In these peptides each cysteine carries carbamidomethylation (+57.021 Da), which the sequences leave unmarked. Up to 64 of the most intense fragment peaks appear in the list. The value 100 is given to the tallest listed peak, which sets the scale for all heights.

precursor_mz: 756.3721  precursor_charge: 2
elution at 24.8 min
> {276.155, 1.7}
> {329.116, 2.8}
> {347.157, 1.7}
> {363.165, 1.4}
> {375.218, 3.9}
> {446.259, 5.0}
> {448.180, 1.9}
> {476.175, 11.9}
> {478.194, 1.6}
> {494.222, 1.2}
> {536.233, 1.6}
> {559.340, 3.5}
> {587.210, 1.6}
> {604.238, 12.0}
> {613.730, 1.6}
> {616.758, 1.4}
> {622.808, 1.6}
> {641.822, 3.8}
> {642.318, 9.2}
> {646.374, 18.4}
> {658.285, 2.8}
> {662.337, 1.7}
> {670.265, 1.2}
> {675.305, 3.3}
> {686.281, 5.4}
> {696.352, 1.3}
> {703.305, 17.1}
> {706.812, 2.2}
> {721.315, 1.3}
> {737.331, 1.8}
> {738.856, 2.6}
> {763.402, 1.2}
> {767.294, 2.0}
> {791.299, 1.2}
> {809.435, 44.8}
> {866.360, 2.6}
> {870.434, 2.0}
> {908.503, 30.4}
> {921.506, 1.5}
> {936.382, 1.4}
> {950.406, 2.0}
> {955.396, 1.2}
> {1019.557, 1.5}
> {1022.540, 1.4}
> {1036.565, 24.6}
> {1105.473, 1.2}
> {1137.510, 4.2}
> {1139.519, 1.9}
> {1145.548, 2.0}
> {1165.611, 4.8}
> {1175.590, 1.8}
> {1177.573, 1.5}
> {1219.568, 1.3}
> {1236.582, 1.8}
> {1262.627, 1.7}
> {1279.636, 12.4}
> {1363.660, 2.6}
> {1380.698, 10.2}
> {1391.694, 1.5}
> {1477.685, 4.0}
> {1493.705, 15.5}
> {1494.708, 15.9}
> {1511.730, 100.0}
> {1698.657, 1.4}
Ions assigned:
y2: 276.155
y3: 375.218
y4: 446.259
y5: 559.340
y6: 646.374
y7: 809.435
y8: 908.503
y9: 1036.565
y10: 1165.611
y11: 1279.636
y12: 1380.698
b4: 476.175
b5: 604.238
b6: 703.305
b7: 866.360
b10: 1137.510
b11: 1236.582
y9-NH3: 1019.557
y11-NH3: 1262.627
y12-NH3: 1363.660
b5-NH3: 587.210
b6-NH3: 686.281
b8-NH3: 936.382
b11-NH3: 1219.568
a4: 448.180
a6: 675.305
parent: 1511.730
First choice: MTNEQVYSLAVEK, 99%
Modified residues: none; Elemental formula: C65H106N16O23S; Precursor mass error: -2.7 ppm; Matched intensity: 76%; Backbone bonds with an ion: 11 of 12; Protein match: NADH-quinone oxidoreductase subunit D domain-containing protein (PDIGIT_LOCUS1800, A0A9W4XQC2); Protein positions: 232-244; Protein's organism: Periconia digitata; Specificity: one end was not made by the enzyme; Residues whose order the peaks leave open: E12-K13

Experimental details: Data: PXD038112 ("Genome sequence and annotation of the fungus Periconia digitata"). Organism of origin: Periconia digitata. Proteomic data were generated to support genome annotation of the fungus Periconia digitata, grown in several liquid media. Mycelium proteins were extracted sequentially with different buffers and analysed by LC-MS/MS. Experimental condition: strain: Y3 (CNCM I-4278); material: mycelium. Digest: trypsin. For these measurements the instrument was timsTOF Pro.